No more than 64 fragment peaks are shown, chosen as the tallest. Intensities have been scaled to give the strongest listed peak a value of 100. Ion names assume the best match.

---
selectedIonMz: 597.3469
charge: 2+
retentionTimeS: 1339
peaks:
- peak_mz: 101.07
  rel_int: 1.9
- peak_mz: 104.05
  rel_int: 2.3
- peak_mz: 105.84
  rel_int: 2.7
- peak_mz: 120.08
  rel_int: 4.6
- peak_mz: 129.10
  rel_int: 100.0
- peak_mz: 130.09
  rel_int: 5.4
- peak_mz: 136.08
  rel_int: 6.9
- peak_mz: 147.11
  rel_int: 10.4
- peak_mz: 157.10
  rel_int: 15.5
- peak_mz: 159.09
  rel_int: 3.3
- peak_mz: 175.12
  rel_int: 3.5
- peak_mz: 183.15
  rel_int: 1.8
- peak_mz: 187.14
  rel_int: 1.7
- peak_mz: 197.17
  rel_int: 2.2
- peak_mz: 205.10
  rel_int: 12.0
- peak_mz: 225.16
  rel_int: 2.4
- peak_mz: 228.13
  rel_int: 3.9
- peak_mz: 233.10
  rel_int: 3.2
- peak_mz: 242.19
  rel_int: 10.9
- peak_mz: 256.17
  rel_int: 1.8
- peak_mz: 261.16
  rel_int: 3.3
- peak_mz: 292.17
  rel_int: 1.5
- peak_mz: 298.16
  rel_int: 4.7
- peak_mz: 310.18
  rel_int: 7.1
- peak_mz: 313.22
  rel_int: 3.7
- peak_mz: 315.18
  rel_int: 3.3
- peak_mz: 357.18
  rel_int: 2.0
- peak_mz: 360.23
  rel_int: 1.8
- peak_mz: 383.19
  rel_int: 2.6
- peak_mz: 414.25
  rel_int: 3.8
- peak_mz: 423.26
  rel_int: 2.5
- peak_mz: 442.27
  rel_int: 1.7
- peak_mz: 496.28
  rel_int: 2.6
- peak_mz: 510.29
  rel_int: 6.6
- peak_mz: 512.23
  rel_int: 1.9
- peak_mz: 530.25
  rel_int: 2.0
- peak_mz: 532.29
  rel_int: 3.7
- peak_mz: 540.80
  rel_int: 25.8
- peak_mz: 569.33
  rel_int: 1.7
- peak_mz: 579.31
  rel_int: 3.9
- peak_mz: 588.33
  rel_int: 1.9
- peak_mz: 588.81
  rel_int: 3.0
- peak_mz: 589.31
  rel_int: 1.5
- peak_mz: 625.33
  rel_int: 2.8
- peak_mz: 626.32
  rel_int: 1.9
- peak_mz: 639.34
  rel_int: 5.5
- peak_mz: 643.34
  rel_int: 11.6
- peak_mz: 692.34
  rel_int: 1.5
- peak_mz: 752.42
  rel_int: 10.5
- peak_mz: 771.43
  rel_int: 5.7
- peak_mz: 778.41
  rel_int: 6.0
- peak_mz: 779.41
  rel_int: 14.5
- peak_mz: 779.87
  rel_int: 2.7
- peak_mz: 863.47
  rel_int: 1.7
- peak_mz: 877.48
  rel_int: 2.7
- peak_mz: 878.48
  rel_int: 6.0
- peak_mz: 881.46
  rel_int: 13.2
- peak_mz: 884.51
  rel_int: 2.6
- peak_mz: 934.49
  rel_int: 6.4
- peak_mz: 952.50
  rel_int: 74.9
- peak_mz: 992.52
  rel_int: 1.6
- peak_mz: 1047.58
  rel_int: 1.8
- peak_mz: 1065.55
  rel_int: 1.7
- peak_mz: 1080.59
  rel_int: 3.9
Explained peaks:
y1 +K	147.11
y2 +Y	310.18
y3 +L	423.26
y4 +S	510.29
y5 +E	639.34
y6 +L	752.42
y7 +E	881.46
y8 +A	952.50
y9 +K	1080.59
y9 2+	540.80
b2 +LK	242.19
b3 +A	313.22
b4 +E	442.27
b8	884.51
b9 +Y	1047.58
y1-H2O	129.10
y1-NH3	130.09
y2-H2O	292.17
y8-H2O	934.49
y9-NH3 2+	532.29
b2-NH3	225.16
precursor-H2O 2+	588.33
immonium Y	136.08
Candidates:
1. LKAELESLYK (0.99)
Formula: C55H92N12O17 | Theoretical neutral mass: 1192.6703 Da | Intensity explained: 66% | Bond coverage: 9 of 9 | Source protein: Gamma-glutamyl:cysteine ligase YbdK (ATP-grasp superfamily) (MMP0437, Q6M035) | Location: 300-309 | Species: Methanococcus maripaludis | Order not fixed by the main ion series: none

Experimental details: Organisms in this study: Nitratidesulfovibrio vulgaris str. Hildenborough and Methanococcus maripaludis S2. Sample conditions: treatment: monoculture; material: whole cells; medium: CCMA medium, anaerobic, 37 °C; time: stationary phase. Protease used: trypsin. Spectra were recorded on Orbitrap Exploris 480 using HCD fragmentation.